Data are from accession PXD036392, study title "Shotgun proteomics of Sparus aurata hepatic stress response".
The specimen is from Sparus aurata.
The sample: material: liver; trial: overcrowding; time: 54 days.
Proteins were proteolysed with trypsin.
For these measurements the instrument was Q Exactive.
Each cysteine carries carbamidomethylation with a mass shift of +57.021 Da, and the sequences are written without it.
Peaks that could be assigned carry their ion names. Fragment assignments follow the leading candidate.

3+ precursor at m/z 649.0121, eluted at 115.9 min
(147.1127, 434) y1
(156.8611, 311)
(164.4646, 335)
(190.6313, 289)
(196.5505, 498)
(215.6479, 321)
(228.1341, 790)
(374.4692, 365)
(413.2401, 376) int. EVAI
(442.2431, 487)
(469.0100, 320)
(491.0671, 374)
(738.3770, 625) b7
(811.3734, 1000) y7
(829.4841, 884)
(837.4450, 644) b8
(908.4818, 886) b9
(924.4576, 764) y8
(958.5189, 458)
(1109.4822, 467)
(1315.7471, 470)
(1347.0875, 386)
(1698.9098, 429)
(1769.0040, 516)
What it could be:
1) GLLHSTEVAILNANYMAK 0.90
Chemical formula: C86H141N23O26S
Monoisotopic mass: 1944.0139 Da
Precursor error: +0.3 ppm
Explained intensity: 38%
Bonds covered: 6 of 17
From protein: Glycine cleavage system P protein (GLDC, A0A671UIU6)
Protein positions: 838-855
Organism: Sparus aurata
Residues whose order the peaks leave open: G1-E7, N12-A17